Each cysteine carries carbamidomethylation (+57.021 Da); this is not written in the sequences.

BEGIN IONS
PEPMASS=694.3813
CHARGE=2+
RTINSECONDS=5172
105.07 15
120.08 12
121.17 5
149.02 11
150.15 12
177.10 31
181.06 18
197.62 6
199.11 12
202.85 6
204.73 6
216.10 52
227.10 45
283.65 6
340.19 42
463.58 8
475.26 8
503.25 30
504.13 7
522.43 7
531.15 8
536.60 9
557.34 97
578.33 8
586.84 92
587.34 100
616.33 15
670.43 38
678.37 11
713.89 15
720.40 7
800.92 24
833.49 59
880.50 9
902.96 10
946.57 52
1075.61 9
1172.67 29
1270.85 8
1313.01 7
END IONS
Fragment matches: int. PE-CO at 199.11; b2 at 216.10; int. PE at 227.10; int. PEL at 340.19; int. PELY at 503.25; y5 at 557.34; y10-NH3 2+ at 578.33; y10 2+ at 586.84; y10 2+ iso1 at 587.34; int. PELYI at 616.33; y6 at 670.43; y7 at 833.49; y8 at 946.57; y9 at 1075.61; y10 at 1172.67
Suggested sequence: SQPELYIPSVVR, probability 99%
Formula: C63H102N16O19
Precursor mass error: -1.9 ppm
Share of listed intensity explained: 72%
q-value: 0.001
Protein match: Ecotropic viral integration site 2A (EVI2A, F6WXI4)

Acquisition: Sample organism: Equus caballus. Experimental condition: material: pregnant mare serum gonadotropin product; product: company C. Enzymatic digestion was performed using trypsin. MS used: Q Exactive.